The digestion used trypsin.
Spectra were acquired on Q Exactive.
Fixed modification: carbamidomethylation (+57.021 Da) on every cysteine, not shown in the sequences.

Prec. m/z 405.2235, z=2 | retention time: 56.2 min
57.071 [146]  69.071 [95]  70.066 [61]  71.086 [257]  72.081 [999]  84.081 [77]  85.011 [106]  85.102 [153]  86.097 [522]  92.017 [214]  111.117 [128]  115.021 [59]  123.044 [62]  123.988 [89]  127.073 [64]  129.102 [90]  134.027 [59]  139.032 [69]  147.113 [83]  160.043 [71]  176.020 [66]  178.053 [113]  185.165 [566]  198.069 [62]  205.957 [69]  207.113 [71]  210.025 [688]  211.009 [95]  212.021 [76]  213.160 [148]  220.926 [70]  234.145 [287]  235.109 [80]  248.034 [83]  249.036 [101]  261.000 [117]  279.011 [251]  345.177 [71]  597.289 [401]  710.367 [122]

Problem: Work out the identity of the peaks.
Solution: {"Imm-V": 72.08, "Imm-K-NH3": 84.08, "Imm-L/I": 86.10, "y1-H2O": 129.10, "y1": 147.11, "a2": 185.17, "int. SF-CO": 207.11, "b2": 213.16, "y2": 234.15, "int. SF": 235.11, "y3-H2O": 345.18, "y5": 597.29, "y6": 710.37}

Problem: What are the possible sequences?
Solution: VLSFESK
Match confidence: highly likely
Runners-up: -

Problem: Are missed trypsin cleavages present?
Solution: None.

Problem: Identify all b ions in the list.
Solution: b2.

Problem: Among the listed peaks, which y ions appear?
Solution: y1, y2, y5 and y6.

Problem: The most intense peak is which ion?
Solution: Peak at m/z 72.081, assigned Imm-V: the immonium ion of valine.